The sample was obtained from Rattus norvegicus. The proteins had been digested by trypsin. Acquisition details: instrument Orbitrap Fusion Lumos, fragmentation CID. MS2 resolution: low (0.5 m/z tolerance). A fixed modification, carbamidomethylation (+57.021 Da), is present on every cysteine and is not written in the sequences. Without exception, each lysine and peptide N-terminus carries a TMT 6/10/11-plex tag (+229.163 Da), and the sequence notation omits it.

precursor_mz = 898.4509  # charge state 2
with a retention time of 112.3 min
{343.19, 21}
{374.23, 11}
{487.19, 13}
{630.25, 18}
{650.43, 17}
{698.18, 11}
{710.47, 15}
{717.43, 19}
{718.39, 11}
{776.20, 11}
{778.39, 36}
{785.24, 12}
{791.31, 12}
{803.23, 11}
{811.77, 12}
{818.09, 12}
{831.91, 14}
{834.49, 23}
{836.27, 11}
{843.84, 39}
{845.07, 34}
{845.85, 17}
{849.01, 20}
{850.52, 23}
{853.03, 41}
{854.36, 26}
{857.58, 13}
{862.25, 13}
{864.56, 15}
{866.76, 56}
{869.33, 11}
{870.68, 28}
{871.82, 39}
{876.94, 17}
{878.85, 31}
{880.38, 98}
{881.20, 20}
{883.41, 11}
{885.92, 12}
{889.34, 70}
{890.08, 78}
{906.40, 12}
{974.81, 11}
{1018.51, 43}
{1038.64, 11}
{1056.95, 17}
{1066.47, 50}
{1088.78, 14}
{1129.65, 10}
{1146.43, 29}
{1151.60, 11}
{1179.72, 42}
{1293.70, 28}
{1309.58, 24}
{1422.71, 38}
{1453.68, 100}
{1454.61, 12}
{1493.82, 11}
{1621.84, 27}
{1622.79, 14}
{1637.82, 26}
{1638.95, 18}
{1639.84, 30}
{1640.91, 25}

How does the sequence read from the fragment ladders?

Taking the precursor at m/z 898.4509 with its charge of 2+, we get a neutral mass of 1794.887 Da.

Stepping through the y ions from the C-terminus, beginning from water plus a proton (19.018):
y ion 374.23: +355.21 = an unassigned stretch
y ion 1018.51: +644.28 = an unassigned stretch
y ion 1146.43: +127.92 = Q
y ion 1309.58: +163.15 = Y
y ion 1453.68: +144.10 = possibly G + S
From: last y ion; to: whole peptide (MH+); difference: 342.21 = L/I with the terminal +229.16

b ladder from the N-terminus, baseline proton = 1.007:
b1 343.19: +342.18 = L/I with the terminal +229.16
b3 487.19: +144.00 = possibly G + S
b4 650.43: +163.24 = Y
b5 778.39: +127.96 = Q
b6 906.40: +128.01 = Q
b7 1066.47: +160.07 = C(+57.02)
b8 1179.72: +113.25 = L/I
b9 1293.70: +113.98 = N
b10 1422.71: +129.01 = E
b11 1493.82: +71.11 = A
b12 1621.84: +128.02 = Q
Gap from the last b ion to MH+ - H2O: 156.04 = R

These singly charged ions give only part of the sequence: L[gap 144.00]YQQCLNEAQR. L stands for leucine or isoleucine, which have the same mass.

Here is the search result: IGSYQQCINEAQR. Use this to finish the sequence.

GS weighs 144.053, for the gap of 144.00.
Its calculated mass is 1794.889 Da, and the precursor gives 1794.887.

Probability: 0.99
Ions assigned: 374.23 = y3, 1018.51 = y8, 1146.43 = y9, 1309.58 = y10, 1453.68 = y12, 343.19 = b1, 487.19 = b3, 650.43 = b4, 778.39 = b5, 906.40 = b6, 1066.47 = b7, 1179.72 = b8, 1293.70 = b9, 1422.71 = b10, 1493.82 = b11, 1621.84 = b12, 1151.60 = a8, 889.34 = prec-H2O++, 1454.61 = y12 isotope, 1622.79 = b12 isotope